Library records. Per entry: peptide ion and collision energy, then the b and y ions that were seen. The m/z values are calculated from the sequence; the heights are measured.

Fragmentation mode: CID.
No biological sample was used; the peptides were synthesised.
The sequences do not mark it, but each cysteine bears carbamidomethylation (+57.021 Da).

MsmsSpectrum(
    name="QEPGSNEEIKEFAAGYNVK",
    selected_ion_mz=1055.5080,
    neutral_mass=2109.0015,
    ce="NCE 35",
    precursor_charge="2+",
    mz_array=[360.224, 523.287, 580.309, 651.346, 722.383, 849.920, 869.452, 926.957, 932.921, 982.455, 984.427, 991.479, 998.494, 1126.589, 1239.673, 1368.716, 1497.758, 1852.908],
    intensity_array=[2.00, 2.00, 6.00, 6.00, 7.00, 3.00, 9.00, 100.00, 2.00, 4.00, 3.00, 5.00, 9.00, 8.00, 7.00, 3.00, 2.00, 2.00],
    label=["y3", "y4", "y5", "y6", "y7", "y15 2+", "y8", "y17 2+", "b17 2+", "b18 2+", "b9", "y18 2+", "y9", "y10", "y11", "y12", "y13", "y17"]
)

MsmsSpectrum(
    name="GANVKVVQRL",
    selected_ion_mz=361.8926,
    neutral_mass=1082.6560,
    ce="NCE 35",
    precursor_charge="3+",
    mz_array=[129.066, 258.169, 307.703, 334.708, 342.177, 371.750, 416.262, 421.285, 470.272, 478.306, 515.330, 569.341],
    intensity_array=[5.00, 2.00, 2.00, 2.00, 1.00, 4.00, 6.00, 7.00, 6.00, 100.00, 3.00, 2.00],
    label=["b2", "y4 2+", "y5 2+", "b7 2+", "b4", "y6 2+", "y3", "y7 2+", "b5", "y8 2+", "y4", "b6"]
)

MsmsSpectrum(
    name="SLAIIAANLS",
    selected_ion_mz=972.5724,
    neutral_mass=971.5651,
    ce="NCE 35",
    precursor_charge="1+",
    mz_array=[385.245, 475.251, 498.329, 569.366, 588.335, 640.403, 701.419, 754.446, 772.456, 867.530, 885.540],
    intensity_array=[2.00, 2.00, 5.00, 4.00, 2.00, 10.00, 1.00, 29.00, 2.00, 100.00, 2.00],
    label=["b4", "y5", "b5", "b6", "y6", "b7", "y7", "b8", "y8", "b9", "y9"]
)

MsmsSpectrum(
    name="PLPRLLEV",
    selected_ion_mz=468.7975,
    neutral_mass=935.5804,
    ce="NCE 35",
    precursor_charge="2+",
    mz_array=[211.144, 247.129, 345.737, 363.729, 410.258, 420.271, 577.382, 690.466, 726.451, 819.509, 839.535],
    intensity_array=[24.00, 2.00, 1.00, 5.00, 26.00, 1.00, 2.00, 12.00, 100.00, 8.00, 2.00],
    label=["b2", "y2", "b6 2+", "y6 2+", "b7 2+", "y7 2+", "b5", "b6", "y6", "b7", "y7"]
)

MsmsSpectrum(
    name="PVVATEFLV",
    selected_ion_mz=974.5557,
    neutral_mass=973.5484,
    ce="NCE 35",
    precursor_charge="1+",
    mz_array=[367.234, 378.239, 468.282, 597.324, 608.329, 679.366, 744.393, 778.435, 857.477],
    intensity_array=[4.00, 2.00, 5.00, 22.00, 3.00, 5.00, 62.99, 5.00, 100.00],
    label=["b4", "y3", "b5", "b6", "y5", "y6", "b7", "y7", "b8"]
)

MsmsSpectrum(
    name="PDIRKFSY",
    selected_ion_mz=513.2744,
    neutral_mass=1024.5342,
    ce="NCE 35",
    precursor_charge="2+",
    mz_array=[182.081, 213.087, 269.113, 326.171, 379.221, 407.235, 422.737, 464.748, 482.272, 544.277, 610.367, 700.378, 757.436, 813.462, 844.468, 928.489],
    intensity_array=[13.00, 9.00, 5.00, 3.00, 5.00, 100.00, 21.00, 3.00, 3.00, 2.00, 3.00, 2.00, 5.00, 14.00, 4.00, 2.00],
    label=["y1", "b2", "y2", "b3", "b6 2+", "y6 2+", "b7 2+", "y7 2+", "b4", "y4", "b5", "y5", "b6", "y6", "b7", "y7"]
)

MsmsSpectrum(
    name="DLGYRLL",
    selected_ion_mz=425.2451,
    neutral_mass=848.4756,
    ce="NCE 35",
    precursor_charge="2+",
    mz_array=[229.118, 245.186, 286.140, 367.732, 401.287, 449.203, 564.350, 605.304, 621.372, 718.388],
    intensity_array=[35.01, 1.00, 6.00, 2.00, 8.00, 3.00, 9.00, 2.00, 100.00, 3.00],
    label=["b2", "y2", "b3", "y6 2+", "y3", "b4", "y4", "b5", "y5", "b6"]
)

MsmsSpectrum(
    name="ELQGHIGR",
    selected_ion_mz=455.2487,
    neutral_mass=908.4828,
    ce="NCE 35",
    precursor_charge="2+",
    mz_array=[232.140, 334.185, 345.224, 390.727, 482.283, 539.305, 667.363],
    intensity_array=[71.44, 42.85, 57.13, 28.56, 28.56, 100.00, 57.13],
    label=["y2", "y6 2+", "y3", "y7 2+", "y4", "y5", "y6"]
)